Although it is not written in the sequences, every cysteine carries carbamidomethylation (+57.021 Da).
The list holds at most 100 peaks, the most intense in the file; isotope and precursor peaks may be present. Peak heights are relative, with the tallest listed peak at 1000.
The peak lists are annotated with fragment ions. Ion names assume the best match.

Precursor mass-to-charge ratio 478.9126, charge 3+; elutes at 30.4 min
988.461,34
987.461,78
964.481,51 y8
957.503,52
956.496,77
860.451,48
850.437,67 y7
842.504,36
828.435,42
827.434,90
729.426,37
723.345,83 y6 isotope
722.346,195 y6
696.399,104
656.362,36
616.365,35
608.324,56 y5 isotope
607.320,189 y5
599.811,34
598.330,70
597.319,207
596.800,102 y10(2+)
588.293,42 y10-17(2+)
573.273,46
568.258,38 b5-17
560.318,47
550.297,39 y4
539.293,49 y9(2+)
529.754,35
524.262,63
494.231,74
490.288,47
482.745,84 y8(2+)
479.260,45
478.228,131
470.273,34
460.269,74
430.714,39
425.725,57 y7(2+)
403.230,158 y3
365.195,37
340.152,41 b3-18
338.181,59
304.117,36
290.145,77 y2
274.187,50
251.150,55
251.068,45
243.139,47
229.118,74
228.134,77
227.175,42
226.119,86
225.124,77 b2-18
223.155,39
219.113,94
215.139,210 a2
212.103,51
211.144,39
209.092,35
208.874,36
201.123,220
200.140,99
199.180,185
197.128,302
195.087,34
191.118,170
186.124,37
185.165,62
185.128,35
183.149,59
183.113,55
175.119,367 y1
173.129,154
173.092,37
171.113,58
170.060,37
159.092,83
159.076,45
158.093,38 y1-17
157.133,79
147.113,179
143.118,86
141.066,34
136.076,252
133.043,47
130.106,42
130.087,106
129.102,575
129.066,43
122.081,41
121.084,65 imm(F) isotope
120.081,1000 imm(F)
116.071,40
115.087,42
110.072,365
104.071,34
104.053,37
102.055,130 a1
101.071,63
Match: ELDLNKDGFLDR, probability 99%
Chemical formula: C62H99N17O22
Share of listed intensity explained: 34%
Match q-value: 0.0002
From protein: EF-hand domain-containing protein (pdam_00000854, A0A3M6TVG3)
Location: 273-284
Measured neutral mass: 1433.716 Da

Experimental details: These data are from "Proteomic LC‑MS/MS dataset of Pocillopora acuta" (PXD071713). Sample from Pocillopora acuta. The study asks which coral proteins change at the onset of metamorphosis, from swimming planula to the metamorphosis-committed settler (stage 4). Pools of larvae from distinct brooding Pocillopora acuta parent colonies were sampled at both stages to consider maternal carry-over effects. Pools of 10 larvae extracted with TFA and neutralised with Tris, reduced (TCEP), alkylated (chloroacetamide), trypsin-digested and C18-desalted. NanoLC on CSH C18 with a 45 min gradient, Q Exactive HF, positive ESI, Top20 DDA. Experimental condition: material: whole larvae (pool of 10); time: stage 4 settler. The digesting enzyme was trypsin. These are HCD spectra acquired on Q Exactive HF.